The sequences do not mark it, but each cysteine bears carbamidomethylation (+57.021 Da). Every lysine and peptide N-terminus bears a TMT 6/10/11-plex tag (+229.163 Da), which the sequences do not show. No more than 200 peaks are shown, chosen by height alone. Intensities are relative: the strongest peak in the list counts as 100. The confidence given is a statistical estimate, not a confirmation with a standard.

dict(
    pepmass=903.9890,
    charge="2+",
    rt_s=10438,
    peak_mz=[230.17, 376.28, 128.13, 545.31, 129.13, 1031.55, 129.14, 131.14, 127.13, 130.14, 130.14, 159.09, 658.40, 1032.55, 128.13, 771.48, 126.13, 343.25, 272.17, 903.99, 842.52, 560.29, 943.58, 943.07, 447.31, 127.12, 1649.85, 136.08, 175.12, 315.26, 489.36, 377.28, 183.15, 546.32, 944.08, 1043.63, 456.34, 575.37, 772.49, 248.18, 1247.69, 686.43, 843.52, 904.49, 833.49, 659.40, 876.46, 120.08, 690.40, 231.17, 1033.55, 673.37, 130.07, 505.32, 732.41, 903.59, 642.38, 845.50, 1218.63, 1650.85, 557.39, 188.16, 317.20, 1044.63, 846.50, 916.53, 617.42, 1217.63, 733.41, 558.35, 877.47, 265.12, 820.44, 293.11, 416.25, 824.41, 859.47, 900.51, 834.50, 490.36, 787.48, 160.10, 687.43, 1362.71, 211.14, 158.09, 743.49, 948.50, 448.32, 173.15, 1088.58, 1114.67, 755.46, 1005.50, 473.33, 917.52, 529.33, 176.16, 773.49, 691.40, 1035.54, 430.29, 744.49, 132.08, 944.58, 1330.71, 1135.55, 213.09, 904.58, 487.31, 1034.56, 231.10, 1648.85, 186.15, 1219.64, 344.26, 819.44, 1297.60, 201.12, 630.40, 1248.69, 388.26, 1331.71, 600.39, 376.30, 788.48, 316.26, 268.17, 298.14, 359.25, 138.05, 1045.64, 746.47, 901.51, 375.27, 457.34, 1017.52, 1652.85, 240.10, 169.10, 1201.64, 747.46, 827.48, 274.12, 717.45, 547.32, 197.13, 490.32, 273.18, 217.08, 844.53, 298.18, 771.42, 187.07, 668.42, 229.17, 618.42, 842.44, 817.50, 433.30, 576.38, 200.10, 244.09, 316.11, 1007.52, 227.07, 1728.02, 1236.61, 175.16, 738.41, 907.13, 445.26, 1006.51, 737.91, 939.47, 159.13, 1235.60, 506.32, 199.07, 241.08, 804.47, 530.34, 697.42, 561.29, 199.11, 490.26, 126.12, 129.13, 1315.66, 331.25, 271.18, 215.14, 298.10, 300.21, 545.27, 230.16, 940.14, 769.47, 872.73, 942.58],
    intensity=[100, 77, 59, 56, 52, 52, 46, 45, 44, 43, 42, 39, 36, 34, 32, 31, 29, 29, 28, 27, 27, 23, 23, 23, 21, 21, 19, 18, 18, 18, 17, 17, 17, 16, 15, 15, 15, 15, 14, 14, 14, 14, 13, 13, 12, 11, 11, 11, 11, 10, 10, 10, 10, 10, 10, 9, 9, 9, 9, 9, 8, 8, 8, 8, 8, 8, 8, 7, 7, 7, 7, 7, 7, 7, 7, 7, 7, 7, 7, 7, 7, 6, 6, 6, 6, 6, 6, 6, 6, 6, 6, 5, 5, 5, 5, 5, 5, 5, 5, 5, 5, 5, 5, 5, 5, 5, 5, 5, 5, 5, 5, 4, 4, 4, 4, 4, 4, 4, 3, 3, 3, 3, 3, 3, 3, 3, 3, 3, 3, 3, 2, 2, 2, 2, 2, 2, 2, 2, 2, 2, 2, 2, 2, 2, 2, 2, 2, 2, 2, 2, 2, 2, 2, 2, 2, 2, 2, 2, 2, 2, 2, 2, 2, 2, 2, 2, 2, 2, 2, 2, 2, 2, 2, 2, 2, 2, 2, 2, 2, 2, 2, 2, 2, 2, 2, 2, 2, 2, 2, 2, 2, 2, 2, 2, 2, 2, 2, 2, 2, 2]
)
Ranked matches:
1. SQDLFQSWVAQLR [90%]
PTMs: only the fixed ones | Share of listed intensity explained: 37% | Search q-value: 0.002
Peak labels: 230.17 -> whole tag, 128.13 -> tag reporter, 129.13 -> tag reporter, 129.14 -> tag reporter, 131.14 -> tag reporter, 127.13 -> tag reporter, 130.14 -> tag reporter, 130.14 -> tag reporter, 159.09 -> immonium W, 128.13 -> tag reporter, 126.13 -> tag reporter, 903.99 -> parent^2+, 560.29 -> b3, 127.12 -> tag reporter, 175.12 -> y1, 1247.69 -> y10, 904.49 -> parent^2+ iso1, 120.08 -> immonium F, 231.17 -> whole tag iso1, 673.37 -> b4, 317.20 -> b1, 820.44 -> b5, 859.47 -> y7, 160.10 -> immonium W iso1, 1362.71 -> y11, 158.09 -> y1-NH3, 948.50 -> b6, 1035.54 -> b7, 487.31 -> y4, 1248.69 -> y10 iso1, 1017.52 -> b7-H2O, 445.26 -> b2, 561.29 -> b3 iso1, 126.12 -> tag reporter, 129.13 -> tag reporter, 271.18 -> y2-NH3

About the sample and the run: Taxon: Homo sapiens. Experimental condition: material: lung tissue; clinical group: never-smoker lung adenocarcinoma without EGFR or ALK alteration; extract: tryptic peptides, high-pH reversed-phase fraction, global proteome; fraction: 18. Digestion: trypsin. Spectra were recorded on Q Exactive using HCD fragmentation.